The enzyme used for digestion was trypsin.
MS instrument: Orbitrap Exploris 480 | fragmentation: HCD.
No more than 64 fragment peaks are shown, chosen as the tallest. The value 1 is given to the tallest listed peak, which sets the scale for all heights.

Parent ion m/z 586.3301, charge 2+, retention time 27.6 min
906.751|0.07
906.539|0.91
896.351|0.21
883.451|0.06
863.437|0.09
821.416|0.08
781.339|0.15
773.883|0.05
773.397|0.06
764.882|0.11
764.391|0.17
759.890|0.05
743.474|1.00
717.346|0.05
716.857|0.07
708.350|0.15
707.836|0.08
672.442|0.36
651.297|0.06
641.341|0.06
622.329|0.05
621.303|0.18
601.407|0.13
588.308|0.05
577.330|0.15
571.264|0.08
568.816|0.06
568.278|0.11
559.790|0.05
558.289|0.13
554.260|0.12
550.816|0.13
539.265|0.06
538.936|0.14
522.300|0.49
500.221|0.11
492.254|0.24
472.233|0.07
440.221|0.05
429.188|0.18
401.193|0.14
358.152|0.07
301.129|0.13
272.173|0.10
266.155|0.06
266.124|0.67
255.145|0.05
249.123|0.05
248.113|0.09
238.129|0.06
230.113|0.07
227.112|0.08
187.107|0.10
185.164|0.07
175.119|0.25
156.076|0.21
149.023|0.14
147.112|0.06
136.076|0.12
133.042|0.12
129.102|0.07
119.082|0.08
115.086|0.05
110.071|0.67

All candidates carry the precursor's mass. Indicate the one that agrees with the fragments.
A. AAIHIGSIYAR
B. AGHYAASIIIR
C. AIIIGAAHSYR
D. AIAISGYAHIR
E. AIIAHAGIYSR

The answer is B, AGHYAASIIIR. Matched b and y ions stand at 3 for A, 11 for B, 2 for C, 2 for D and 2 for E.

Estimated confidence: high, 99%
Assignments: 743.474 y7, 906.539 y8, 110.071 imm H, 266.124 b3, 522.300 y9^2+, 672.442 y6, 175.119 y1, 429.188 b4, 577.330 precursor-H2O^2+, 401.193 a4, 550.816 y10^2+, 601.407 y5, 301.129 HY internal, 136.076 imm Y, 500.221 b5, 248.113 b3-H2O, 571.264 b6, 472.233 a5, 230.113 AAS internal, 358.152 GHY internal, 238.129 a3